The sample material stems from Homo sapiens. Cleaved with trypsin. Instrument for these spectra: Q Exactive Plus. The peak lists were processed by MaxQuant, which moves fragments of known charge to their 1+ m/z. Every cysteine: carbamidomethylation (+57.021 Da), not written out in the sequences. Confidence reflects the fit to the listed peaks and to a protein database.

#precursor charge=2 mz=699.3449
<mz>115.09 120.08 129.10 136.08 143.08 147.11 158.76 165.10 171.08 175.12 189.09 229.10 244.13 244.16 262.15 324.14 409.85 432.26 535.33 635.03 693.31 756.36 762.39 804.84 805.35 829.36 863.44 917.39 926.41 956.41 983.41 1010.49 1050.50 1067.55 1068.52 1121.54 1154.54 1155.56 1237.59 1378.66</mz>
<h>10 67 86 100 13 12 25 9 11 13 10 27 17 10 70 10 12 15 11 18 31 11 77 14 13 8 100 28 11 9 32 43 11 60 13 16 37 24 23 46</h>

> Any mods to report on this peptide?
No modification to report.

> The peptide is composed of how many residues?
Residue count: 14.

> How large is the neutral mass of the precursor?
Neutral mass = 2 × (m/z − 1.00728) = 1396.675 Da.

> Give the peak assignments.
y(1)+ at 175.12, y(4)+ at 432.26, y(7)+ at 762.39, y(8)+ at 863.44, b(2)+ at 143.08, b(3)+ at 244.13, y(10)-NH3+ at 1050.50, y(12)-H2O+ at 1237.59, a(2)+ at 115.09, int. TS-H2O at 171.08, int. TS at 189.09, immonium F at 120.08

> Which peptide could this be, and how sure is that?
1. AATSGFTGCLSAVR	firm